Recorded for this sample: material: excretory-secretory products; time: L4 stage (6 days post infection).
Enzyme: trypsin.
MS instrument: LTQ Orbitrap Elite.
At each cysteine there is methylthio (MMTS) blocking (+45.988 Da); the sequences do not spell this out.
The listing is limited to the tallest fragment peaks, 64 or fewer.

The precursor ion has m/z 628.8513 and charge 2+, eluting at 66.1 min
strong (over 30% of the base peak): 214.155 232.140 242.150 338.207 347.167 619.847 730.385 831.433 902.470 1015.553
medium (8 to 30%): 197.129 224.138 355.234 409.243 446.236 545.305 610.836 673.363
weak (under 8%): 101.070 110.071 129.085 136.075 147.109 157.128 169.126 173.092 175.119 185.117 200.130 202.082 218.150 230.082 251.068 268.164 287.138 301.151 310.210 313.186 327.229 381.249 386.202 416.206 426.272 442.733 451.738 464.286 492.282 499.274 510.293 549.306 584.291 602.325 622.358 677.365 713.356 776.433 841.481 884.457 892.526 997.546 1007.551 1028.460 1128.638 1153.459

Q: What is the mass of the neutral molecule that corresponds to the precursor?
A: It is 1255.688 Da, since (m/z − 1.00728) × 2 gives that value.

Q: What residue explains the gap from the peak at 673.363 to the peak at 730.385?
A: Spacing 57.022 -> glycine (G), residue mass 57.021.

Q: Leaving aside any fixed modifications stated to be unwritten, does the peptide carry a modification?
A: Yes, modified as follows: deamidation on N10.

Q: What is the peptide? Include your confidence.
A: QLLATGQVVN(+0.98)GR, probability 99%

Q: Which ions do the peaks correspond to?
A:
ion	m/z
a1+	101.070
internal AT	173.092
y1+	175.119
a2+	214.155
b2-H2O+	224.138
y2+	232.140
b2+	242.150
b3-NH3+	338.207
y3+	347.167
b3+	355.234
internal TGQV	386.202
b4-NH3+	409.243
b4+	426.272
y9-H2O++	442.733
y4+	446.236
y9++	451.738
y10-H2O++	499.274
b5-NH3+	510.293
y5+	545.305
p-H2O++	619.847
y6+	673.363
y7-NH3+	713.356
y7+	730.385
y8+	831.433
y9-H2O+	884.457
b9-H2O+	892.526
y9+	902.470
y10-H2O+	997.546
b10-H2O+	1007.551
y10+	1015.553
y11+	1128.638

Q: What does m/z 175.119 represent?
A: The peak at m/z 175.119 comes from y1+, that is, the last residue (R), charge 1+.